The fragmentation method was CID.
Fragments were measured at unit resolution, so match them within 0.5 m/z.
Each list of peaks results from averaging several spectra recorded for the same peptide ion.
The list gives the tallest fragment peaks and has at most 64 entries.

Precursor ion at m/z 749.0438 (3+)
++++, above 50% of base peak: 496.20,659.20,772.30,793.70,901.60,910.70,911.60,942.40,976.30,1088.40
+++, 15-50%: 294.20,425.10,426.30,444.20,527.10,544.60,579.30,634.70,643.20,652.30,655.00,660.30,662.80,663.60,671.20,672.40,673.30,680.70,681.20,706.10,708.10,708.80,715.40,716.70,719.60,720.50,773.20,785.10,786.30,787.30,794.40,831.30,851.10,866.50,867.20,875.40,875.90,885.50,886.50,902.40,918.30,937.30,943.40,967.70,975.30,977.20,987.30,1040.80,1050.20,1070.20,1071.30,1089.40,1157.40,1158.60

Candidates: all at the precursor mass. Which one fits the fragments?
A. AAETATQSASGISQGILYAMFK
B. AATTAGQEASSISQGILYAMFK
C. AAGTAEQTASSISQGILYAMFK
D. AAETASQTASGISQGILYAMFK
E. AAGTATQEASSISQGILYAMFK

Option A, AAETATQSASGISQGILYAMFK.

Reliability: near certain, 99%
Ion assignments: y5 = 659.20, b19²⁺ = 910.70, y17²⁺ = 901.60, y8 = 942.40, y6 = 772.30, y4 = 496.20, b12 = 1088.40, b20²⁺ = 976.30, b17²⁺ = 793.70, b18²⁺ = 875.40, y3 = 425.10, y5 isotope = 660.30, y6 isotope = 773.20, b15²⁺ = 681.20, y8 isotope = 943.40, y10 = 1157.40, y7 = 885.50, b7 = 673.30, b12 isotope = 1089.40, y16²⁺ = 851.10, b6-H2O = 527.10, b14-H2O²⁺ = 643.20, y10²⁺ or b13-H2O²⁺ = 579.30, b21²⁺ = 1050.20, y19²⁺ = 987.30, b18-H2O²⁺ = 866.50, b5 = 444.20, b10 = 918.30, y2 = 294.20, y13²⁺ = 708.10, b11 = 975.30, y10 isotope = 1158.60, b14²⁺ = 652.30, y7 isotope = 886.50, b9 = 831.30, b12²⁺ = 544.60